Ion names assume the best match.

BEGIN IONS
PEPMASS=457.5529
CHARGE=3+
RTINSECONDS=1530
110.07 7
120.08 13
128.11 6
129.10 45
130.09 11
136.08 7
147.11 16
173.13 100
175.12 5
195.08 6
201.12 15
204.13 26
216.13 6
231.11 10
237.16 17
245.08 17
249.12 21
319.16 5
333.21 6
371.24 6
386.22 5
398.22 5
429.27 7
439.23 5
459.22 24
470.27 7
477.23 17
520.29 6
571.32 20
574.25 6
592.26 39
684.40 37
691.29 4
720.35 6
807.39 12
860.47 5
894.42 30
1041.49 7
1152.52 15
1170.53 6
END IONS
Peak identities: 147.11 (y1), 204.13 (y2), 319.16 (y3), 592.26 (y6), 720.35 (y7), 807.39 (y8), 1041.49 (y10), 1170.53 (y11), 201.12 (b2), 477.23 (b4), 894.42 (b8), 129.10 (y1-H2O), 130.09 (y1-NH3), 574.25 (y6-H2O), 1152.52 (y11-H2O), 459.22 (b4-H2O), 173.13 (a2), 216.13 (int. SK), 120.08 (immonium F)
Putative peptide: SIEFSSKDGTDGK (confident)
PTMs: none | Molecular formula: C57H91N15O24 | Precursor error: +0.5 ppm | Explained intensity: 66% | Cleavages seen: 10 of 12 | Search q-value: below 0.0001 | Protein: Pyridine nucleotide-disulfide oxidoreductase (FUT82_17000, A0A0B7GSM5) | Residues whose order the peaks leave open: S1-I2, G9-T10

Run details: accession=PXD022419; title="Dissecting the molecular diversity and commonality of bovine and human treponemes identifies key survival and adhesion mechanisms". Sample details: organism: Treponema phagedenis; material: cell pellet. Protease for the digest: trypsin. MS instrument: Q Exactive.